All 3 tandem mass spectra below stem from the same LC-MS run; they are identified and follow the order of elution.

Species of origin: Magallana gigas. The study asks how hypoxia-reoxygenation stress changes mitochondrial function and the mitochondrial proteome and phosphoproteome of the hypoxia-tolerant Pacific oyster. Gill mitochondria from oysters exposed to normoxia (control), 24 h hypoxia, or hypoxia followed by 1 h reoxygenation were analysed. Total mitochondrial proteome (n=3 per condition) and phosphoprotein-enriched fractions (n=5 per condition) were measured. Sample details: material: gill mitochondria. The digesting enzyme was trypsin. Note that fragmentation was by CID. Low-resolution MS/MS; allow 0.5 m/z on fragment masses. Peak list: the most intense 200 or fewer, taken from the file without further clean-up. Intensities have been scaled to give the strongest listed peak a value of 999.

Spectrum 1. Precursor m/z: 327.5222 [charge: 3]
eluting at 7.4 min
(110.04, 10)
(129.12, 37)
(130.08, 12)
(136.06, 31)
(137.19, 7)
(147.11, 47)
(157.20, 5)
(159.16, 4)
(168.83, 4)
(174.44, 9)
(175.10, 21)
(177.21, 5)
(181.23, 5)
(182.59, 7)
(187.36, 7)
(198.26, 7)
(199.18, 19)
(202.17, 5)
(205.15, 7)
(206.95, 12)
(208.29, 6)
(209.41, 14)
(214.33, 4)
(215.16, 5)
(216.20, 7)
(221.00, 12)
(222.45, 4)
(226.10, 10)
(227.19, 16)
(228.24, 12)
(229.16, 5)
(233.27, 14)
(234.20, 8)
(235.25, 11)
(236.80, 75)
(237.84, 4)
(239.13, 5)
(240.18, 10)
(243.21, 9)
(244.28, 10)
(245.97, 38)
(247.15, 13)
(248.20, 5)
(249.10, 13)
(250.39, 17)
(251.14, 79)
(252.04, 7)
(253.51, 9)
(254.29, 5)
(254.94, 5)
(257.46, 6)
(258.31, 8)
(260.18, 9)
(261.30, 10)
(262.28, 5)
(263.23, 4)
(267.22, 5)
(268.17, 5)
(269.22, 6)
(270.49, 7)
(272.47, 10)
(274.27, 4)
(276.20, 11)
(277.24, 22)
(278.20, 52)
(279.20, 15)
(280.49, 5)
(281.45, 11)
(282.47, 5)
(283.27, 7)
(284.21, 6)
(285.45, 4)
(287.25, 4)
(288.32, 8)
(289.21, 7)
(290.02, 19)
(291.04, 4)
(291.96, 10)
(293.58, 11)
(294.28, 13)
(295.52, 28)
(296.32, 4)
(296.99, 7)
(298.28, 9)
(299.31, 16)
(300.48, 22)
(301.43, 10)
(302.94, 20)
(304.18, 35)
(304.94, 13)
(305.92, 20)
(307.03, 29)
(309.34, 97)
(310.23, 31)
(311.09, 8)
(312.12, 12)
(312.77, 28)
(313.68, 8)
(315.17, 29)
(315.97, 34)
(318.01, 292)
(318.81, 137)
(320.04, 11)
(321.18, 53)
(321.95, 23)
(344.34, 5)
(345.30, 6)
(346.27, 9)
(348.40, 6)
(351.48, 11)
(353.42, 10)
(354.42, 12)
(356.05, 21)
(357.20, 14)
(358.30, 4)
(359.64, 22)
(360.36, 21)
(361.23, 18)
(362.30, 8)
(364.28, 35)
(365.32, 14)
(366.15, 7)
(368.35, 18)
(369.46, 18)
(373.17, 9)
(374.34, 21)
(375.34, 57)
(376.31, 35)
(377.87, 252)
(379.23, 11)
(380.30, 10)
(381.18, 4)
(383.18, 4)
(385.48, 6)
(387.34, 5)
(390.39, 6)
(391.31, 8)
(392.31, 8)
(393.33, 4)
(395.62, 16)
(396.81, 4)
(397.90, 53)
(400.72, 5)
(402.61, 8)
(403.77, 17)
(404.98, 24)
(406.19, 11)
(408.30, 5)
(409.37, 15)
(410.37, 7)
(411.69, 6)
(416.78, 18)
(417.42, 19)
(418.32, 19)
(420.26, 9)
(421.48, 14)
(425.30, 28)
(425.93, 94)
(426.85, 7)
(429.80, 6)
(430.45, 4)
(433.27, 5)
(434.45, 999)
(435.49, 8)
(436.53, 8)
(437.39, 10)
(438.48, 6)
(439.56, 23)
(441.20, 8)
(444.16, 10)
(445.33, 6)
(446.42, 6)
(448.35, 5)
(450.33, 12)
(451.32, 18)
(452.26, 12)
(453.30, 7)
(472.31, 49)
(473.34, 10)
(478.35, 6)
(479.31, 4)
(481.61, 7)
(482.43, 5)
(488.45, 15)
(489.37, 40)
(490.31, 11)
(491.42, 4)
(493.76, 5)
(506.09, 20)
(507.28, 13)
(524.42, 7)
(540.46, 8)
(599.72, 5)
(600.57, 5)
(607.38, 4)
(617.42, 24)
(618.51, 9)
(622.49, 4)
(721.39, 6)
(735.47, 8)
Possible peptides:
  IIHENQVK, 99%
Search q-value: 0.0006
Taxon: Magallana gigas
Labelled peaks: y1-H2O (129.12), y1 (147.11), b5^2 (304.18), y5^2 (309.34), b3 (364.28), y3 (374.34), y6^2 (377.87), y7^2 (434.45), y5 (617.42), y5+i (618.51)

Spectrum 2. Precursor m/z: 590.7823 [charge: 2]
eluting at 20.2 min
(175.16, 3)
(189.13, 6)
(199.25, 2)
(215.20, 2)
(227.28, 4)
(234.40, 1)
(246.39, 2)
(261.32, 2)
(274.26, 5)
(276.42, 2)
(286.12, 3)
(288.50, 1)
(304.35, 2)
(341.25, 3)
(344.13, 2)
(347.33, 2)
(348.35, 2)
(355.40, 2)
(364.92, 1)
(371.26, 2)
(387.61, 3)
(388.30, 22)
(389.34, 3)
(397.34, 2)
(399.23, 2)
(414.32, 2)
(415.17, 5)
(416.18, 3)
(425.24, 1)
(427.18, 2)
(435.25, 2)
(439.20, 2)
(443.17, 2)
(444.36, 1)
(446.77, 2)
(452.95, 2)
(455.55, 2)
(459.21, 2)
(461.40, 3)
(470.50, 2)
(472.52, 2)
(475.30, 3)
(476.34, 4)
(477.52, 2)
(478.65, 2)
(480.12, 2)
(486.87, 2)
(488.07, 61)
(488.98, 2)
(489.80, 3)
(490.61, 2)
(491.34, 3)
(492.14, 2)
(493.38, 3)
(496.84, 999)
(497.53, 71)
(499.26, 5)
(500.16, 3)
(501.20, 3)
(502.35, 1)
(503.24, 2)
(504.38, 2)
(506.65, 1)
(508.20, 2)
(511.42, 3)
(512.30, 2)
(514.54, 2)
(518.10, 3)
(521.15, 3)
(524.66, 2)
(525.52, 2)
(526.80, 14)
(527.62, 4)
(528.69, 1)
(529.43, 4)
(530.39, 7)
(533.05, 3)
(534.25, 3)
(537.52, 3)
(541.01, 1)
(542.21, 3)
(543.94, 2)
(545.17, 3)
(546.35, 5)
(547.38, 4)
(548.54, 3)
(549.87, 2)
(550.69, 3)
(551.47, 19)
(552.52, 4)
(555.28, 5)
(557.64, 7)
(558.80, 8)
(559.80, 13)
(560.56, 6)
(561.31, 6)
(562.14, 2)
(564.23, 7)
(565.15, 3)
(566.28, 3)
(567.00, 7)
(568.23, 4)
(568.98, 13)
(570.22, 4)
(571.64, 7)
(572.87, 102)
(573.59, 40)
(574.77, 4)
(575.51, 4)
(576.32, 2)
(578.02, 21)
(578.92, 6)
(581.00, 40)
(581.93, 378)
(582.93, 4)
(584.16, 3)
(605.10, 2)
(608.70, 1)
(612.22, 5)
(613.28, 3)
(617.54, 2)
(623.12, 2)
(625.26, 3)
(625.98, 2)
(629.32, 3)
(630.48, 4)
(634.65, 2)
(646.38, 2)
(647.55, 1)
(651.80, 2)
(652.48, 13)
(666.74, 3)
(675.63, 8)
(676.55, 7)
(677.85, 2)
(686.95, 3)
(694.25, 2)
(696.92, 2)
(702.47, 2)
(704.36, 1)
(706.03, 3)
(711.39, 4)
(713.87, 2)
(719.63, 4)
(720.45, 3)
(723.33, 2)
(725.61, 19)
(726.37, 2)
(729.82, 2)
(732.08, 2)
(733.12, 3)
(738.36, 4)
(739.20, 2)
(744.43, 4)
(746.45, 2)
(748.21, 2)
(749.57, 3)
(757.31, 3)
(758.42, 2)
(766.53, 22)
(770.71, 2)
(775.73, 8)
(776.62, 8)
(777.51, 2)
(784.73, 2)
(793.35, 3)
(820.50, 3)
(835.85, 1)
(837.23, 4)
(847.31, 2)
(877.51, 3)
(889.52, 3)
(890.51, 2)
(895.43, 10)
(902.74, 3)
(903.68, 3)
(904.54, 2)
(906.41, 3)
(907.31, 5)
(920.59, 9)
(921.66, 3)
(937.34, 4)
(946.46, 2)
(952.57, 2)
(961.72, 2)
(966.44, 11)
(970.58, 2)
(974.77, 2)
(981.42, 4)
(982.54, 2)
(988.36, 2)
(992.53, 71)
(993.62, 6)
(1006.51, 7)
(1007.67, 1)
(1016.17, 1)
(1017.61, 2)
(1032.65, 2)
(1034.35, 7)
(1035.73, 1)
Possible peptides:
  STPENTYNVR, 99%
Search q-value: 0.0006
Taxon: Magallana gigas
Labelled peaks: y3 (388.30), y3+i (389.34), y8-H2O^2 (488.07), y8^2 (496.84), p-H2O^2 (581.93), y6 (766.53), y8 (992.53), y8+i (993.62)

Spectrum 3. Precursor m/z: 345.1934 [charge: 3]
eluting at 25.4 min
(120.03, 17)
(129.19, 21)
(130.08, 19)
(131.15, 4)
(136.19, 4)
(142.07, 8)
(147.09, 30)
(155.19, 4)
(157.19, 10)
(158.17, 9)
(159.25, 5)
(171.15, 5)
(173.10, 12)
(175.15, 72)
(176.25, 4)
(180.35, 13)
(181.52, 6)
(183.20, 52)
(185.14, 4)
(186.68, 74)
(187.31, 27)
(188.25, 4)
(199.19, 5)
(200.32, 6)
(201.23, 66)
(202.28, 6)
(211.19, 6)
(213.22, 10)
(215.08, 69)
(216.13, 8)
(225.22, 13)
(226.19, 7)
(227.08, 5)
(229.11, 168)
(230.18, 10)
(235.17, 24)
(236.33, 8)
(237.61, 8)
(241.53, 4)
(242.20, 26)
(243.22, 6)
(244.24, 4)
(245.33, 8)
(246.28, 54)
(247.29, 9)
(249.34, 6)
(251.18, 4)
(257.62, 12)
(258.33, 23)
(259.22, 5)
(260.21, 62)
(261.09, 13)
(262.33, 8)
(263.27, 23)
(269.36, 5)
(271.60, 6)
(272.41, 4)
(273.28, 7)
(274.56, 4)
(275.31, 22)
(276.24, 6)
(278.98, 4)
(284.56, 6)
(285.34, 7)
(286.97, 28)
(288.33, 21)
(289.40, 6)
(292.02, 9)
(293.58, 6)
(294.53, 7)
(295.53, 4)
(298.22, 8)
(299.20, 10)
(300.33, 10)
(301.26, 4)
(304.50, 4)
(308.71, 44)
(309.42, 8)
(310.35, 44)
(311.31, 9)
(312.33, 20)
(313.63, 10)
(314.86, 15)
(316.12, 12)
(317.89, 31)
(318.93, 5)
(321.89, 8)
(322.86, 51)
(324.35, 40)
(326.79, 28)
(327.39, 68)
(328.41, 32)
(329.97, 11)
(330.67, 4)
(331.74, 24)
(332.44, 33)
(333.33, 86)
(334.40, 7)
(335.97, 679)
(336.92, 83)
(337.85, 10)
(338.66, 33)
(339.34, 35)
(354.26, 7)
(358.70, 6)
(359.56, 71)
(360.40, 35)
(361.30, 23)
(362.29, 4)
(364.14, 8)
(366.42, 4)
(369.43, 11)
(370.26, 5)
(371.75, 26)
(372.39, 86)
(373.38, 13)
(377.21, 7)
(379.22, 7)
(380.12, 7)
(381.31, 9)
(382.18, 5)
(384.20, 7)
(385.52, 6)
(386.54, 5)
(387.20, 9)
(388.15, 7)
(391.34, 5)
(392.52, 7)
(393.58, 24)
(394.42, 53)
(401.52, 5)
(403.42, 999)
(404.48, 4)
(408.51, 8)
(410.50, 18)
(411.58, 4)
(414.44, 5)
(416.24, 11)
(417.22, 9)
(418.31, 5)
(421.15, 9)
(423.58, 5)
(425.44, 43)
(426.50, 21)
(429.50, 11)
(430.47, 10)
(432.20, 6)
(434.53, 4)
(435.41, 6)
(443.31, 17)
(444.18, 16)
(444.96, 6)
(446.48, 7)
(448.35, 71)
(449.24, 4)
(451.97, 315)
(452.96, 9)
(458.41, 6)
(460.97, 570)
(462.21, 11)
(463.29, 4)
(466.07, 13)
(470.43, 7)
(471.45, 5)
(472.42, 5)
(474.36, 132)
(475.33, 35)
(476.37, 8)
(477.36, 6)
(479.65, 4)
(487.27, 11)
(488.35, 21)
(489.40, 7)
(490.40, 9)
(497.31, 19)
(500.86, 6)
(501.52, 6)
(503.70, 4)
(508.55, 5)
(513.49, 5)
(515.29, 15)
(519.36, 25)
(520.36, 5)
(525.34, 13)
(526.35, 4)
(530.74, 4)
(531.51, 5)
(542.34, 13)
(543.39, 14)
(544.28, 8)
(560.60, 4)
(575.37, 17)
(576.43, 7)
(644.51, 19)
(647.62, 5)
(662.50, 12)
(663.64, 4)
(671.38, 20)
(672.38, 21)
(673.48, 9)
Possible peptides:
  LDSAKFPGAK, 99%
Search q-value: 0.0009
Taxon: Magallana gigas
Labelled peaks: y1 (147.09), b2 (229.11), y3 (275.31), y4 (372.39), y4+i (373.38), y8^2 (403.42), y9-H2O^2 (451.97), y9^2 (460.97), y5 (519.36), y5+i (520.36)